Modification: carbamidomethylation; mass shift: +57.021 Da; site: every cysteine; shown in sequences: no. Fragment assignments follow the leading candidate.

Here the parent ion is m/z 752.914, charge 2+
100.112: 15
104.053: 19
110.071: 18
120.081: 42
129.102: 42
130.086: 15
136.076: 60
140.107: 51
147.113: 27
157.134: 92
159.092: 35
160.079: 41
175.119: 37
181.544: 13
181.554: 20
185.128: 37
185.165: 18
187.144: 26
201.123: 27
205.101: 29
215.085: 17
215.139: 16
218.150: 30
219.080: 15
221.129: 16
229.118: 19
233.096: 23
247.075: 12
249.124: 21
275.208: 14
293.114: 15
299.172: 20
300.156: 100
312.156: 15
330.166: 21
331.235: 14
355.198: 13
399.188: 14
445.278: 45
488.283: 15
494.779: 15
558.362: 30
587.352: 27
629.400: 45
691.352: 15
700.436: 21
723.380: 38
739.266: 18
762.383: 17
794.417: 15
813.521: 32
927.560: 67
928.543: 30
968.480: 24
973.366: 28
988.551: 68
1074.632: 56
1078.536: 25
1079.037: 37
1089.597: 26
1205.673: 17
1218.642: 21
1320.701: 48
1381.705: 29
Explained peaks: 300.156 is b3, 157.134 is a2, 927.560 is y8, 1074.632 is y9, 1320.701 is y11, 629.400 is y6, 445.278 is y4, 120.081 is immonium F, 129.102 is y1-H2O, 185.128 is b2, 813.521 is y7, 558.362 is y5, 218.150 is y2, 201.123 is y2-NH3, 147.113 is y1, 299.172 is int(AIN), 104.053 is immonium M, 1205.673 is y10, 130.086 is y1-NH3, 331.235 is y3
Best match: AIDMFNK(+56.03)AINLAK, 0.90
Molecular formula: C68H113N17O19S
Theoretical neutral mass: 1503.8119 Da
Share of listed intensity explained: 43%
Backbone bonds with an ion: 11 of 12
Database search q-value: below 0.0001
Protein match: Mitochondrial import receptor subunit TOM70 (TOMM70, O94826)
Protein positions: 564-576
Taxon: Homo sapiens
Measured neutral mass: 1503.813 Da

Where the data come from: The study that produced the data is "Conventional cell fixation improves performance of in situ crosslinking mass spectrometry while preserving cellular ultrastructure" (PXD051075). The study's record names Escherichia coli and Homo sapiens. Experimental condition: strain: A549; material: cells; treatment: no fixation; dose: 1 mM labeling reagent; time: 30 min labeling; medium: Ham's F-12K with 10% FBS. Proteolysis: trypsin. For these measurements the instrument was Orbitrap Eclipse and fragmentation was done by HCD.